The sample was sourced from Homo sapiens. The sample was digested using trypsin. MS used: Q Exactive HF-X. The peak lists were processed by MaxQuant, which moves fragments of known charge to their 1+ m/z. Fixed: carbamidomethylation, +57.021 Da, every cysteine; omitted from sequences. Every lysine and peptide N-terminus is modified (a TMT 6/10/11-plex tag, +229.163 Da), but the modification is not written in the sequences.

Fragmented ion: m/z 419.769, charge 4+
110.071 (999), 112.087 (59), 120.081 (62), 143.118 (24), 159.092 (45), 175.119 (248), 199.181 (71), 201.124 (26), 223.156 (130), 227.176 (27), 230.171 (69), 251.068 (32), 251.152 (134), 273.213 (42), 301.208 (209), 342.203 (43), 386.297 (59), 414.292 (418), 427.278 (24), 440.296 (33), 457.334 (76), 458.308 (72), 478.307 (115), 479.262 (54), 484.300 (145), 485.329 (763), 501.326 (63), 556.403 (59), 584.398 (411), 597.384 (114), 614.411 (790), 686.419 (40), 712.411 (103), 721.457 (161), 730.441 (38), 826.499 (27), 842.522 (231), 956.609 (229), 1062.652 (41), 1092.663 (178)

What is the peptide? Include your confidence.
ALAVHLLDLGLRR
How sure: very high, 99%

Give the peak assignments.
175.119 -> y1 | 501.326 -> y4 | 614.411 -> y5 | 842.522 -> y7 | 478.307 -> y8^2 | 1092.663 -> y9 | 301.208 -> b1 | 414.292 -> b2 | 485.329 -> b3 | 584.398 -> b4 | 721.457 -> b5 | 1062.652 -> b8 | 427.278 -> y3-NH3 | 484.300 -> y4-NH3 | 597.384 -> y5-NH3 | 712.411 -> y6-NH3 | 273.213 -> a1 | 386.297 -> a2 | 457.334 -> a3 | 556.403 -> a4 | 199.181 -> int(LL-CO) | 223.156 -> int(HL-CO) | 227.176 -> int(LL) | 251.152 -> int(HL) | 342.203 -> int(LLD) | 440.296 -> int(LGLR) | 479.262 -> int(HLLD) | 110.071 -> imm(H) | 112.087 -> imm(R-NH3) | 230.171 -> whole tag